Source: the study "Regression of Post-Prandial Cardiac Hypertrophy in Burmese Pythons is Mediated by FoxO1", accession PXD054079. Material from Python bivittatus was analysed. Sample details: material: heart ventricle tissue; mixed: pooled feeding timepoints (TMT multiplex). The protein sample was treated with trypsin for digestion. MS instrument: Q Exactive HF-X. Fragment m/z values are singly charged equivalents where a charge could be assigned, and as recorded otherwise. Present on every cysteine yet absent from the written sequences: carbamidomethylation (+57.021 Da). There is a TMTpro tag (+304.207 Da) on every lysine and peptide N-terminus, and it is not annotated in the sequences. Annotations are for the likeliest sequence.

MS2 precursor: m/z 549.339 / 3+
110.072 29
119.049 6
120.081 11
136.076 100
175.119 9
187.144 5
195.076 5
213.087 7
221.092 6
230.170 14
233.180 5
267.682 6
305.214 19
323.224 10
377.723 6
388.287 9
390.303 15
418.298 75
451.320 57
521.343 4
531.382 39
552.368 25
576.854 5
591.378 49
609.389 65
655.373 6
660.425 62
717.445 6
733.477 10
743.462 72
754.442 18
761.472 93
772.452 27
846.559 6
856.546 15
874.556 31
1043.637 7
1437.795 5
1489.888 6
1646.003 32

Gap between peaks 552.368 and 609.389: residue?
The spacing comes out at 57.021. That corresponds to glycine (G), residue mass 57.021.

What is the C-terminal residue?
K, lysine.

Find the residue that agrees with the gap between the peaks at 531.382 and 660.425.
A gap of 129.043 fits glutamate (E), residue mass 129.043.

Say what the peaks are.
[(451.320, "y1"), (552.368, "y2"), (609.389, "y3"), (772.452, "y4"), (418.298, "b1"), (531.382, "b2"), (660.425, "b3"), (761.472, "b4"), (874.556, "b5"), (267.682, "y2-H2O^2"), (591.378, "y3-H2O"), (754.442, "y4-H2O"), (377.723, "y4-H2O^2"), (743.462, "b4-H2O"), (856.546, "b5-H2O"), (390.303, "a1"), (733.477, "a4"), (846.559, "a5"), (1646.003, "precursor"), (221.092, "internal YG"), (136.076, "immonium Y"), (305.214, "cleaved tag")]

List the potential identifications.
LLETLYGTK
Probability: 99%

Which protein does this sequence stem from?
endothelin-converting enzyme 1 (LOC103067577, A0A9F2WK82), residues 401 to 409.

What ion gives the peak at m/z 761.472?
Peak m/z 761.472 -> b4: the first 4 residues (LLET), charge 1+.

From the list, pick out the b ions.
b1, b2, b3, b4 and b5.

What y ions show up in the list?
y1, y2, y3 and y4.